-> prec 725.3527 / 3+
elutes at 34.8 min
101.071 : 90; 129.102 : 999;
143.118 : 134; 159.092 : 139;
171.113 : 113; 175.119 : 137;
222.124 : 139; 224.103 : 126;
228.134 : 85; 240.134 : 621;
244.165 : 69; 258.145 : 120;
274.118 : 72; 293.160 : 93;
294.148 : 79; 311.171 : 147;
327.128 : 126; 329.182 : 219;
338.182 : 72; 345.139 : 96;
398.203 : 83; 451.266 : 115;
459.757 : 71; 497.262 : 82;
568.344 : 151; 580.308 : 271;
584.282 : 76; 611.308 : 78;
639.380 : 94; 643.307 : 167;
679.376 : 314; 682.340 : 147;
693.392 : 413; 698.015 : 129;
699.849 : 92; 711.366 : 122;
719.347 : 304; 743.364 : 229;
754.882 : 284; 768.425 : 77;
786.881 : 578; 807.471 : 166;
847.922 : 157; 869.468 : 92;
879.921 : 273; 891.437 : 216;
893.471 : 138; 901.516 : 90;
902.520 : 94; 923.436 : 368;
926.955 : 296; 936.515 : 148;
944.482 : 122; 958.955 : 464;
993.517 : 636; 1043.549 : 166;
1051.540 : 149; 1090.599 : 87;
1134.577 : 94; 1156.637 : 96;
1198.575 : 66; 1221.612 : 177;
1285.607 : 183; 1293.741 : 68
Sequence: EKASWSSLSM(ox)DEKVELYR
Assignment confidence: very strong
Modified residues: oxidation on M10 | Monoisotopic mass: 2173.0361 Da | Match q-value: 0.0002 | Protein match: Cytochrome c oxidase subunit 4 isoform 1, mitochondrial (COX4I1, P13073) | Precursor neutral mass: 2173.036 Da
Fragment annotation:
y1: 175.12
y2: 338.18
y3: 451.27
y4: 580.31
y5: 679.38
y6: 807.47
y7: 936.52
y8: 1051.54
y9: 1198.58
y10: 1285.61
y10++: 643.31
y11++: 699.85
y12++: 743.36
y13++: 786.88
y14++: 879.92
y15++: 923.44
y16++: 958.96
y17+++: 682.34
b2: 258.15
b3: 329.18
y7-H2O++: 459.76
y9-CH4SO: 1134.58
y10-CH4SO: 1221.61
y10-CH4SO++: 611.31
y12-CH4SO++: 711.37
y13-CH4SO++: 754.88
y14-CH4SO++: 847.92
y15-CH4SO++: 891.44
y16-CH4SO++: 926.96
b2-H2O: 240.13
b3-H2O: 311.17
b4-H2O: 398.20
b5-H2O: 584.28
parent-H2O+++: 719.35
internal SW: 274.12
imm W: 159.09

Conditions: The sample comes from Homo sapiens. Sample conditions: material: right atrium biopsy; clinical group: mitral valve regurgitation; fraction: 7. Enzyme used for proteolysis: trypsin. The measurements used Q Exactive as the mass spectrometer and HCD for fragmentation.